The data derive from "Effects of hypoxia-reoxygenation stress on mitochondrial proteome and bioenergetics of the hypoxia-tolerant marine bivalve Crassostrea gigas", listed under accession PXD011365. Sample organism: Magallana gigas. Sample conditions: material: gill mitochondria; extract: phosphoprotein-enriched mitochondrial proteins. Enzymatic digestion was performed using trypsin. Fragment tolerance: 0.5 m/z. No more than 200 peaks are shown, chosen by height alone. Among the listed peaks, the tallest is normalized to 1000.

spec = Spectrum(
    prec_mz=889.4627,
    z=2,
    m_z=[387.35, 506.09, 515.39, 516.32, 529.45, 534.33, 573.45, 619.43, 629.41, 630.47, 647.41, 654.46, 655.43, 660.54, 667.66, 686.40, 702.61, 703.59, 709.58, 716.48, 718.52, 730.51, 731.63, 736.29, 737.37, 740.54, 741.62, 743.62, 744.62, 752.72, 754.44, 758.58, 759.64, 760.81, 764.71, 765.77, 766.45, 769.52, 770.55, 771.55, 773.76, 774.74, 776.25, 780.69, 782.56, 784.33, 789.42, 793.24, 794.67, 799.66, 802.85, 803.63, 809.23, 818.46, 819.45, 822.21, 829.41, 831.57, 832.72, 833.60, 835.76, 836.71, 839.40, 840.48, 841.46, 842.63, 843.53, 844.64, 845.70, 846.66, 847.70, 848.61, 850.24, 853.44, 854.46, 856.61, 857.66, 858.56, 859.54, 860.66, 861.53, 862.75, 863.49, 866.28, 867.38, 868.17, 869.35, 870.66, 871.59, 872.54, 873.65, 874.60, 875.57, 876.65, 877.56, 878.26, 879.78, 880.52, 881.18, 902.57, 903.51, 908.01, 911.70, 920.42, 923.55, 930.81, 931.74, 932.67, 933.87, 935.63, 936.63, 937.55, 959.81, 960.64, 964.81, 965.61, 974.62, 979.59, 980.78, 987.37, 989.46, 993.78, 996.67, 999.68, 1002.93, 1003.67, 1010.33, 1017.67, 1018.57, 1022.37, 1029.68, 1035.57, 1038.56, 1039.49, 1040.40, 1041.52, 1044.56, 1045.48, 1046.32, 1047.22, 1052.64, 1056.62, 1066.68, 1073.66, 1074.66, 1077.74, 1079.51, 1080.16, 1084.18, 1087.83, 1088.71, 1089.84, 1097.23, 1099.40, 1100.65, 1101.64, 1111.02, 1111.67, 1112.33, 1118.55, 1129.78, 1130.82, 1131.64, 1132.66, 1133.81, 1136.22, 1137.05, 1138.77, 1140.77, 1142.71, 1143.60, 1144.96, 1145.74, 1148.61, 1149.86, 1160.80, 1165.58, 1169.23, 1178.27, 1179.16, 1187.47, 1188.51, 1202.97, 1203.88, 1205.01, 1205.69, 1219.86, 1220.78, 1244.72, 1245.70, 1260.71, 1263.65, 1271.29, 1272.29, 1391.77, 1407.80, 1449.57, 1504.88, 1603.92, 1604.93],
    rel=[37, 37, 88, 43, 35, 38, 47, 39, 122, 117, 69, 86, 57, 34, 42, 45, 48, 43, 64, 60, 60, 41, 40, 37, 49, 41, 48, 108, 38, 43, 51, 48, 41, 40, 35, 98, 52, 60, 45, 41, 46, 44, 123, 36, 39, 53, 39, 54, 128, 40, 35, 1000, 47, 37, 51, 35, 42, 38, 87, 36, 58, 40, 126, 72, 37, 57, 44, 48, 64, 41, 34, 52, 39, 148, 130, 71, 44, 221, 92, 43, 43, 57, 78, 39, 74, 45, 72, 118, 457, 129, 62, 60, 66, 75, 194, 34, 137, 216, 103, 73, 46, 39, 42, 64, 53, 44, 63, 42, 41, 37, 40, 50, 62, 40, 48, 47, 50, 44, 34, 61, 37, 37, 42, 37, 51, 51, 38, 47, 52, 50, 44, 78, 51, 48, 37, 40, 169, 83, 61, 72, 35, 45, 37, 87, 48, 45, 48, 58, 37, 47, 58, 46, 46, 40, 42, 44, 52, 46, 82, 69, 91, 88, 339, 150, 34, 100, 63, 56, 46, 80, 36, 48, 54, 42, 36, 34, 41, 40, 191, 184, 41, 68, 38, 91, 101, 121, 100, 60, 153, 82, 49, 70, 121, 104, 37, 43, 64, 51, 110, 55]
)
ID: ATPTYLSWDLDQIVR [0.99]
PTMs: none
Precursor mass error: +3.5 ppm
Bonds covered: 12 of 14
Observed mass: 1776.911 Da
Fragment assignments: {"387.35": "y3", "515.39": "y4", "630.47": "y5", "743.62": "y6", "858.56": "y7", "1044.56": "y8", "1131.64": "y9", "1244.72": "y10", "1407.80": "y11", "803.63": "y13 2+", "534.33": "b5", "647.41": "b6", "1035.57": "b9", "1148.61": "b10", "1263.65": "b11", "1391.77": "b12", "1504.88": "b13", "1603.92": "b14", "794.67": "y13-H2O 2+", "629.41": "b6-H2O", "716.48": "b7-H2O", "902.57": "b8-H2O", "619.43": "a6", "880.52": "precursor-H2O 2+", "744.62": "y6 iso1", "859.54": "y7 iso1", "903.51": "b8-H2O iso1", "1045.48": "y8 iso1", "1132.66": "y9 iso1", "1604.93": "b14 iso1"}